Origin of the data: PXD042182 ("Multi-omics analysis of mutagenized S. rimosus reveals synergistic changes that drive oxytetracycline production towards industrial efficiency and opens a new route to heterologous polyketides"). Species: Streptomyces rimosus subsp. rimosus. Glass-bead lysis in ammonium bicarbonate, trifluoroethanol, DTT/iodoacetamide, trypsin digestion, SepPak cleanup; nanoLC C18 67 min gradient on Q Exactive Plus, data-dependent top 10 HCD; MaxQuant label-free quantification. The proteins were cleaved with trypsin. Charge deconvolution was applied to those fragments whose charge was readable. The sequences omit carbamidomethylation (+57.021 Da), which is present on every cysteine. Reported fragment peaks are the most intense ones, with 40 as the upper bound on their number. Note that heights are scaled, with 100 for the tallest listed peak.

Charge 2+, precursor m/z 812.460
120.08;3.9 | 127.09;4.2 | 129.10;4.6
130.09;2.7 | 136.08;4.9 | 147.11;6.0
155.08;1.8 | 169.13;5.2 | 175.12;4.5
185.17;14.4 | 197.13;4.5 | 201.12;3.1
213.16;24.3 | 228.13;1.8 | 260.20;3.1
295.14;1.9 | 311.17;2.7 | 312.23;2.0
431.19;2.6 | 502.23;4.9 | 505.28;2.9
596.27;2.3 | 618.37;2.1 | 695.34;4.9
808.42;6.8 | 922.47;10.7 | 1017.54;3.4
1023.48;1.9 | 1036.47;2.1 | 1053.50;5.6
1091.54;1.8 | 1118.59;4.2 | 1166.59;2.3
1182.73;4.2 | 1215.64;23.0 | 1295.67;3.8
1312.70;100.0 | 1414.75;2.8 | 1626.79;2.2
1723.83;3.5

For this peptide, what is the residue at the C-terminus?
Lysine [K].

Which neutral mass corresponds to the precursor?
Using (m/z − 1.00728) × 2, the mass is 1622.905 Da.

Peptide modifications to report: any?
None.

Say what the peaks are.
1312.70 y12+, 213.16 b2+, 1215.64 y11+, 185.17 a2+, 147.11 y1+, 169.13 int. VP-CO, 129.10 y1-H2O+, 197.13 int. VP, 1118.59 y10+, 1295.67 y12-NH3+, 1017.54 y9+, 260.20 y2+, 505.28 y4+, 130.09 y1-NH3+, 596.27 int. PPTGNE, 618.37 y5+, 312.23 b3+, 228.13 int. IN

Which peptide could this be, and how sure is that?
VIVPPTGNEVINMLK [secure, 99%]

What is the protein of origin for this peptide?
Histidine/lysine/arginine/ornithine transport system permease protein HisM (yecS1, A0ABY3Z0F0), residues 212 to 226.